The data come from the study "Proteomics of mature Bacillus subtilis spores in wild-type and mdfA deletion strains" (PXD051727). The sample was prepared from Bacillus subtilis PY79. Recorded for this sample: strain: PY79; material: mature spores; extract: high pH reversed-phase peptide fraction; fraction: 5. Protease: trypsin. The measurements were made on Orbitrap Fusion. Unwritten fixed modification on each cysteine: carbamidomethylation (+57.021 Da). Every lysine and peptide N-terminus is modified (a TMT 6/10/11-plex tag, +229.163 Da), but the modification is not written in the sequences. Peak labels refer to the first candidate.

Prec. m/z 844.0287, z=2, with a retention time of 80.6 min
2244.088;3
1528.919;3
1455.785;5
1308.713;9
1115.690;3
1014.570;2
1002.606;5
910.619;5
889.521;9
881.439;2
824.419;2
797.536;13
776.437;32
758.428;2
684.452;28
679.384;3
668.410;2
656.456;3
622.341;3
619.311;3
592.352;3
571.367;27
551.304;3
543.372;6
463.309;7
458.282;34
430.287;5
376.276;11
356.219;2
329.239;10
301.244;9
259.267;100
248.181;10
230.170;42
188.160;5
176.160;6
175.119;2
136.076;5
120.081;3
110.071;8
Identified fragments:
230.170 → cleaved tag
301.244 → a1+
329.239 → b1+
356.219 → EII internal
376.276 → y1+
430.287 → a2+
458.282 → b2+
463.309 → y2+
543.372 → a3+
571.367 → b3+
592.352 → y3+
656.456 → a4+
679.384 → y4+
684.452 → b4+
758.428 → y5-H2O+
776.437 → y5+
797.536 → b5+
889.521 → y6+
910.619 → b6+
1002.606 → y7+
1115.690 → y8+
Top hit: VEIIILPSESK via the M+1 peak (90%)
Formula: C72[13C]8H138N14[15N]2O22; Theoretical neutral mass: 1685.0381 Da; Order taken from the database: none